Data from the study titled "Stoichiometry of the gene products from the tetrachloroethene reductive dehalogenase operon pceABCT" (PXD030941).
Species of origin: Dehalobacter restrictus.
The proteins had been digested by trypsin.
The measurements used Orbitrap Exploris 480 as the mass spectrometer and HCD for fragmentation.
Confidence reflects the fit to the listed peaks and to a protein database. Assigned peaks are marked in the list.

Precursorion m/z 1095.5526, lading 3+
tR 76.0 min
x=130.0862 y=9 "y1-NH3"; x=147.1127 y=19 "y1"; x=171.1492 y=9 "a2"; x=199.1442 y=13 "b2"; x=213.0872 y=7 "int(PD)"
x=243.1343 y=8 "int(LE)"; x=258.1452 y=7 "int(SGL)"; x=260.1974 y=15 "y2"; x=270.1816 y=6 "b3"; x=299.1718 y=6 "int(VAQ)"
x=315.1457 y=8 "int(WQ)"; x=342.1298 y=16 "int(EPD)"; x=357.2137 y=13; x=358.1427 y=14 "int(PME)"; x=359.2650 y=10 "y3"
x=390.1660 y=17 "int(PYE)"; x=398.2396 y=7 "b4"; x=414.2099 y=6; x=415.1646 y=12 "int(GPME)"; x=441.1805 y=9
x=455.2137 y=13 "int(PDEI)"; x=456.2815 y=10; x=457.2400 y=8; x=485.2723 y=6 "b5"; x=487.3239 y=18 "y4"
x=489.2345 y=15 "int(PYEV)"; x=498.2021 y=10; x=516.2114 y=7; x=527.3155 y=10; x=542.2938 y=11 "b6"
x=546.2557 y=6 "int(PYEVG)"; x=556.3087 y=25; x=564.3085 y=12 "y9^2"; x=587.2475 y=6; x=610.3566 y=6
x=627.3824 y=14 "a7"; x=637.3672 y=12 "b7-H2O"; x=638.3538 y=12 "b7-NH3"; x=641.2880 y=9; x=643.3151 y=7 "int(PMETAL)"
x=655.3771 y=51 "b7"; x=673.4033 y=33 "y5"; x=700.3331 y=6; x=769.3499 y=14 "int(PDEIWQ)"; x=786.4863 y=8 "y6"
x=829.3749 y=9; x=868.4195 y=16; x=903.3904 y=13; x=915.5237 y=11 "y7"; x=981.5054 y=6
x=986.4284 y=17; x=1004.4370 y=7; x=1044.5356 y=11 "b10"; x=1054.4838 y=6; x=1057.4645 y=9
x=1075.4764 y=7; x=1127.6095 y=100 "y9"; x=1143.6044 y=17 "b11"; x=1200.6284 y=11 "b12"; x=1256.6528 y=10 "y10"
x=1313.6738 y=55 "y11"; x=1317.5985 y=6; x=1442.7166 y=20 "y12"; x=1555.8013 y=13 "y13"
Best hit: VVAQSGLPYEVGPMETALEGEPDEIWQVIK 99%
Monoisotopic mass: 3283.6322 Da
Error: +1.1 ppm
Bond coverage: 21 of 29
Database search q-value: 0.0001
Species: Dehalobacter restrictus